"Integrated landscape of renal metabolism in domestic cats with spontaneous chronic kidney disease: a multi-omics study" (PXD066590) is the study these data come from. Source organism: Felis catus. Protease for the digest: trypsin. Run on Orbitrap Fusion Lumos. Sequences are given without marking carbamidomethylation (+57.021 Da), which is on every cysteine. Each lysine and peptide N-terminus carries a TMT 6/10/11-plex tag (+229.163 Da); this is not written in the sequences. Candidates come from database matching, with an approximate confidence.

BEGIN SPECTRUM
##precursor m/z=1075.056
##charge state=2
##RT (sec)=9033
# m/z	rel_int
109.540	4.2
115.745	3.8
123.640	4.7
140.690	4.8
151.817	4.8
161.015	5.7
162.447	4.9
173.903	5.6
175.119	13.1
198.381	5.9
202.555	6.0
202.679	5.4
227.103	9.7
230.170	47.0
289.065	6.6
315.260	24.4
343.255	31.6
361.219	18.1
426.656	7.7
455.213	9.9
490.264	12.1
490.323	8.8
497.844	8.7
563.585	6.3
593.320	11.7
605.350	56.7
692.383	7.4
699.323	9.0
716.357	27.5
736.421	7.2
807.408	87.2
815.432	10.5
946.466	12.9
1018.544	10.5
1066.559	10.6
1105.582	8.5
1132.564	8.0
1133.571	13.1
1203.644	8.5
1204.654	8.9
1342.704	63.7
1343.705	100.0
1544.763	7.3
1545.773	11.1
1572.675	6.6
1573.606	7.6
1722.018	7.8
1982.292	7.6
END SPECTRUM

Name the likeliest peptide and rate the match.
1. LFDSDPISVMVPEEVSR 99%

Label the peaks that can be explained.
{"y12 M+1": 1343.705, "b5": 807.408, "y12": 1342.704, "b3": 605.350, "cleaved tag": 230.170, "b1": 343.255, "y6": 716.357, "a1": 315.260, "y3": 361.219, "y1": 175.119, "y8": 946.466, "y4": 490.264, "y14 M+1": 1545.773, "y7": 815.432, "int. VPEE": 455.213, "int. PE": 227.103, "b9 M+1": 1204.654, "b2": 490.323, "b9": 1203.644, "y10": 1132.564, "b4": 692.383, "y14": 1544.763}

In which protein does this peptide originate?
Clusterin (CLU, A0ABI7ZKA1), residues 418 to 434.